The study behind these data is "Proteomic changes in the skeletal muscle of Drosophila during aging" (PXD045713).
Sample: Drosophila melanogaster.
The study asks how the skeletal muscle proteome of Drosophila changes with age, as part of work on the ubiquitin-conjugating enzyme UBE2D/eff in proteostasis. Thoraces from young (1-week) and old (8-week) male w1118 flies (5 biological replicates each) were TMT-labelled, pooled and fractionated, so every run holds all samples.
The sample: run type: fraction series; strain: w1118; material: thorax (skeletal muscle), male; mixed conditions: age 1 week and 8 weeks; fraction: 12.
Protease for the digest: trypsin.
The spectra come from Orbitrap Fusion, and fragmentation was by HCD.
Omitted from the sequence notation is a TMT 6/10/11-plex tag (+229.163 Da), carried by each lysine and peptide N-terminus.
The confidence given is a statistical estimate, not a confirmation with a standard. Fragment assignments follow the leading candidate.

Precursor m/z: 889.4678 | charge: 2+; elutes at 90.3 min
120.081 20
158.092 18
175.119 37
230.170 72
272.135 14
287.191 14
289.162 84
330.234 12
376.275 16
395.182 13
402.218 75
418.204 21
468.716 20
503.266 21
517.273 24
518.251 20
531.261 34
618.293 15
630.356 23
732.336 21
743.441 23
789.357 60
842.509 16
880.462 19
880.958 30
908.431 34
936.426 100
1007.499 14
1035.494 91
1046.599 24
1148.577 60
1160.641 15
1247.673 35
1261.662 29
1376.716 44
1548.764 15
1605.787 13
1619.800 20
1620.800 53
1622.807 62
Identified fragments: 175.119 y1 +R | 289.162 y3 +GG | 418.204 y4 +E | 517.273 y5 +V | 630.356 y6 +L | 743.441 y7 +L | 842.509 y8 +V | 1046.599 y10 +GF | 1160.641 y11 +N | 1247.673 y12 +S | 1376.716 y13 +E | 287.191 b1 +G | 402.218 b2 +D | 531.261 b3 +E | 618.293 b4 +S | 732.336 b5 +N | 789.357 b6 +G | 936.426 b7 +F | 1035.494 b8 +V | 1148.577 b9 +L | 1261.662 b10 +L | 158.092 y1-NH3 | 272.135 y3-NH3 | 503.266 a3 | 908.431 a7 | 1007.499 a8 | 880.462 precursor-H2O^2 | 880.958 precursor-NH3^2 | 120.081 immonium F | 230.170 intact tag
Peptide: GDESNGFVLLVEGGR - 0.99
Modifications: only the fixed ones | Elemental formula: C74[13C]4H125N20[15N]O26 | Monoisotopic mass: 1776.9209 Da | Share of listed intensity explained: 82% | Cleavages seen: 13 of 14 | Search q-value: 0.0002 | Protein: Alkaline phosphatase 4 (Alp4, Q24238) | Location: 358-372 | Protein's organism: Drosophila melanogaster | Residues whose order the peaks leave open: none